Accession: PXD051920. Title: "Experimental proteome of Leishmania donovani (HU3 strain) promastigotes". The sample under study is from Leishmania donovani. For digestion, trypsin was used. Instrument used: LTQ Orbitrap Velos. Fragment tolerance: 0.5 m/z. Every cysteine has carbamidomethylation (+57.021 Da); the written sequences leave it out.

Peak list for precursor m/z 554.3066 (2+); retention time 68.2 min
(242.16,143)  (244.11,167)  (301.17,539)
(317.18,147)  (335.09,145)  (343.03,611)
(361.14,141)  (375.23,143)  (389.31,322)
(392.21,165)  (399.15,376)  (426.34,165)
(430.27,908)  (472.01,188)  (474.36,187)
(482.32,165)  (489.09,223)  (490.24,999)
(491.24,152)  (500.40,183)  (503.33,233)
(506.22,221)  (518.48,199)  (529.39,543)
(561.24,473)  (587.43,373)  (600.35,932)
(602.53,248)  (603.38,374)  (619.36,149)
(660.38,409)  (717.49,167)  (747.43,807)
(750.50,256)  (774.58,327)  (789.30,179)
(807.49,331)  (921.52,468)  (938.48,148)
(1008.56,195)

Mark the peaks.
[(375.23, "y3"), (474.36, "y4"), (587.43, "y5"), (750.50, "y6"), (807.49, "y7"), (921.52, "y8"), (1008.56, "y9"), (301.17, "b3"), (503.33, "b5-18")]

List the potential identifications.
VSNGYIVVEK (99%)

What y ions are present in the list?
y3, y4, y5, y6, y7, y8 and y9.